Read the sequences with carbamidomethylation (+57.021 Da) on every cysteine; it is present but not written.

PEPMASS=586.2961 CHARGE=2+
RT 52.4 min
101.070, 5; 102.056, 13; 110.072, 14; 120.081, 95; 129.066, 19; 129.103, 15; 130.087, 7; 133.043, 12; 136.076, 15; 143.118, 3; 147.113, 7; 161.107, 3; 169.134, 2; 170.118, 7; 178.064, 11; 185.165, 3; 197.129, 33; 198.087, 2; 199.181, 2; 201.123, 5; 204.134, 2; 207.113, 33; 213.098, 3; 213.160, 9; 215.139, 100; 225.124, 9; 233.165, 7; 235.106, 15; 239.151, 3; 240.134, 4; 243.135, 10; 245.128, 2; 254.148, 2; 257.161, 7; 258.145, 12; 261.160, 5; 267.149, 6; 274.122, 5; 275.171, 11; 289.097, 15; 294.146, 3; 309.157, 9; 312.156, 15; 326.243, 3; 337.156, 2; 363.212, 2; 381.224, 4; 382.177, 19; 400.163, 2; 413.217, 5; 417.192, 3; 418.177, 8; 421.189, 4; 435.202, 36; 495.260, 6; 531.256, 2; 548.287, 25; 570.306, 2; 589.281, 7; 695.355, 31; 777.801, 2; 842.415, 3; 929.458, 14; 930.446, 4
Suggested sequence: EISFFLCQK, very high, 99%
Modified residues: only the fixed ones; Formula: C54H82N12O15S; Theoretical neutral mass: 1170.5743 Da
Matched peaks:
101.07: imm Q
102.06: a1
120.08: imm F
129.10: y1-H2O
130.09: y1-NH3
133.04: imm C(cam)
147.11: y1
201.12: int IS
207.11: int SF-CO
215.14: a2
225.12: b2-H2O
233.17: int FL-CO
235.11: int SF
243.14: b2
257.16: y2-H2O
258.15: y2-NH3
261.16: int FL
274.12: int LC
275.17: y2
289.10: int CQ
312.16: b3-H2O
382.18: int SFF
417.19: y3-H2O
418.18: y3-NH3
421.19: int FLC
435.20: y3
495.26: int ISFF
531.26: y4-NH3
548.29: y4
695.36: y5
929.46: y7

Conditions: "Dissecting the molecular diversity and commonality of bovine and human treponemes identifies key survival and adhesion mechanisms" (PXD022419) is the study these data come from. Comparative genomics of bovine digital dermatitis treponemes, human treponemes and a bovine gastrointestinal treponeme, supported by shotgun proteomics of the sequenced strains grown in routine culture. Proteomes were used to confirm expression of genes unique to bovine strains, such as the phosphate utilisation cluster and the mannuronic acid sugar pathway. Peptides were produced with trypsin as the protease. The spectra were recorded on Q Exactive.